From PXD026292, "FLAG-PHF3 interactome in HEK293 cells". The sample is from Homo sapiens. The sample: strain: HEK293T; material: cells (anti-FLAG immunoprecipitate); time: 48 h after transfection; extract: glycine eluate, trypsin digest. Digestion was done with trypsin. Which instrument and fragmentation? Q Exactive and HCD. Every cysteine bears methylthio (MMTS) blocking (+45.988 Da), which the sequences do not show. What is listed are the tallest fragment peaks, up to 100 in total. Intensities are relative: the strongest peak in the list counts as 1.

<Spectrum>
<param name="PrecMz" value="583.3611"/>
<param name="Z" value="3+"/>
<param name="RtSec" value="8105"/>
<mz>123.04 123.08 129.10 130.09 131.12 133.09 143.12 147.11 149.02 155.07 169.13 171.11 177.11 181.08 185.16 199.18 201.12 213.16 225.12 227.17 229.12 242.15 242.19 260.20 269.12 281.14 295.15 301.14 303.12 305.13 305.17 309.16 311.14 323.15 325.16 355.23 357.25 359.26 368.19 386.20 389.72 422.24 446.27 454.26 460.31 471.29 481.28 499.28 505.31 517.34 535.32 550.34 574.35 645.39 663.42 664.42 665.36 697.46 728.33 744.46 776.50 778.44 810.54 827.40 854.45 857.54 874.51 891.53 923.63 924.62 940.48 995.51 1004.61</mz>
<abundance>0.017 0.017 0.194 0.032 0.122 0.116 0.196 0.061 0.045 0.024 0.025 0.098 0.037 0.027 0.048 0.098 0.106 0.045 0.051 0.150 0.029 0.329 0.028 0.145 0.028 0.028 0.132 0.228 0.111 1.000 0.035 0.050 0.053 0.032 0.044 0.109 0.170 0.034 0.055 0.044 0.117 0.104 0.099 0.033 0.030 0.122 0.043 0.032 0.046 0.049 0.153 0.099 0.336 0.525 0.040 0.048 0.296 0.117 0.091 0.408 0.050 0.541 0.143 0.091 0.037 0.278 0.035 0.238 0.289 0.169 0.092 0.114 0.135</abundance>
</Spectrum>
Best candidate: DLKPPNLLLVAGGTVLK, 0.99
Elemental formula: C81H142N20O22
Explained intensity: 44%
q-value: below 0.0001
Protein: Mitogen-activated protein kinase kinase kinase 7 (MAP3K7, O43318)
Protein positions: 156-172
Organism: Homo sapiens
Order not fixed by the main ion series: D1-L2, K3-P4, P5-N6
Annotated peaks:
- y1, 147.11
- y2, 260.20
- y3, 359.26
- y4, 460.31
- y5, 517.34
- y6, 574.35
- y7, 645.39
- y8, 744.46
- y9, 857.54
- b2, 229.12
- b4, 454.26
- b6, 665.36
- b7, 778.44
- b7^2+, 389.72
- b8, 891.53
- b8^2+, 446.27
- b9, 1004.61
- y1-18, 129.10
- y1-17, 130.09
- y2-18, 242.19
- a2, 201.12
- int PPN, 309.16
- int PPNL, 422.24
- int PPNLL, 535.32